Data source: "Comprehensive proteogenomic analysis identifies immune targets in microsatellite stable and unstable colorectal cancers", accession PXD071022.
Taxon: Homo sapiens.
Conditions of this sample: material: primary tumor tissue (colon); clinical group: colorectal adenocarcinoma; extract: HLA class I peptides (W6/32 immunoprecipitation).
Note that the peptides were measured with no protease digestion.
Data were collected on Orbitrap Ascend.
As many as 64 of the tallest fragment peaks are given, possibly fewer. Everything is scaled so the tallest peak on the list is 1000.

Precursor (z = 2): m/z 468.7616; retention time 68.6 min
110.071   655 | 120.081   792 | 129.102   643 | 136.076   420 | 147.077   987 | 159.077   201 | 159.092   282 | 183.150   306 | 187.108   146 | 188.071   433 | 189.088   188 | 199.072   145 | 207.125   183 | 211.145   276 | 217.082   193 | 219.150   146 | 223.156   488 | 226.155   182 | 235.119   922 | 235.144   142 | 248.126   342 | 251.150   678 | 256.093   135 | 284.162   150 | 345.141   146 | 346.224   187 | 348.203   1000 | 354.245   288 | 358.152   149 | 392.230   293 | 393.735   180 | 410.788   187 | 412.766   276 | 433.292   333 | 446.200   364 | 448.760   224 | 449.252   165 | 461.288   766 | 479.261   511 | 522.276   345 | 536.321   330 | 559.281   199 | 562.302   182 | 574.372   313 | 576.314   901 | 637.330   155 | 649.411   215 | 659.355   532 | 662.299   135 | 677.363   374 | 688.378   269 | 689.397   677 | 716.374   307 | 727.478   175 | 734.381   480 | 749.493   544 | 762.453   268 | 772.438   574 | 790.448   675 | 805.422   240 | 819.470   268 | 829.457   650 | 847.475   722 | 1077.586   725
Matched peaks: [(147.077, "y2"), (248.126, "y3"), (211.145, "b2"), (348.203, "b3"), (461.288, "b4"), (574.372, "b5"), (689.397, "b6"), (790.448, "b7"), (847.475, "b8"), (345.141, "y4-H2O"), (805.422, "y8-H2O"), (772.438, "b7-H2O"), (829.457, "b8-H2O"), (183.150, "a2"), (433.292, "a4"), (762.453, "a7"), (819.470, "a8"), (479.261, "HILD internal"), (576.314, "PHILD internal"), (677.363, "PHILDT internal"), (110.071, "Imm-H")]
Assignment: LPHILDTGA
Confidence: 98%
PTMs: none
Molecular formula: C42H69N11O13
Monoisotopic mass: 935.5076 Da
Mass error: +1.1 ppm
Explained intensity: 45%
Measured neutral mass: 935.509 Da
Residues the ladder does not order: L1-P2